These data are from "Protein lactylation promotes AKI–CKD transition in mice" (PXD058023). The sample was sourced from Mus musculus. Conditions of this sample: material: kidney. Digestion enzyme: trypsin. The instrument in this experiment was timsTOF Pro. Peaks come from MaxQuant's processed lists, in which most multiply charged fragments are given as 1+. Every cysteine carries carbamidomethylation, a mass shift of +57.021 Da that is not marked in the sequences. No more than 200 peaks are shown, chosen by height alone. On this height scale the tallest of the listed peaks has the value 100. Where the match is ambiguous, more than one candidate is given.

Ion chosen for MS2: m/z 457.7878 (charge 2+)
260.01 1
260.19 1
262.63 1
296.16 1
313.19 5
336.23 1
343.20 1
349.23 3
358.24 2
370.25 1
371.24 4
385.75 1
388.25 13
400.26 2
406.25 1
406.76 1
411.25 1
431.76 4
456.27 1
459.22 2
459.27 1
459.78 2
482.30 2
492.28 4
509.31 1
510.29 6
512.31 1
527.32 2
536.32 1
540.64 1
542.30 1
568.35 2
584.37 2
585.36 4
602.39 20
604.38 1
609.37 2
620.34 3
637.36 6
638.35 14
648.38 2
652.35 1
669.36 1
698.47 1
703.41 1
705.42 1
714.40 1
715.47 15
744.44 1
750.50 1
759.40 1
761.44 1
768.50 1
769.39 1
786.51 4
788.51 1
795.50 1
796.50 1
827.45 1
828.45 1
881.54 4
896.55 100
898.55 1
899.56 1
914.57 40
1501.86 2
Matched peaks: 388.25 = y3, 602.39 = y4, 715.47 = y5, 358.24 = y5++, 786.51 = y6, 313.19 = b3, 527.32 = b4, 370.25 = y3-H2O, 584.37 = y4-H2O, 585.36 = y4-NH3, 296.16 = b3-NH3, 509.31 = b4-H2O, 510.29 = b4-NH3, 637.36 = b5-H2O, 638.35 = b5-NH3, 914.57 = parent
Best match: QALK[hydroxyisobutyryl]QIK
ID confidence: probable
Mods: hydroxyisobutyrylation on K4
Chemical formula: C41H75N11O12
Calculated monoisotopic mass: 913.5597 Da
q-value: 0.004
Measured neutral mass: 913.561 Da
Residues whose order the peaks leave open: Q5-K7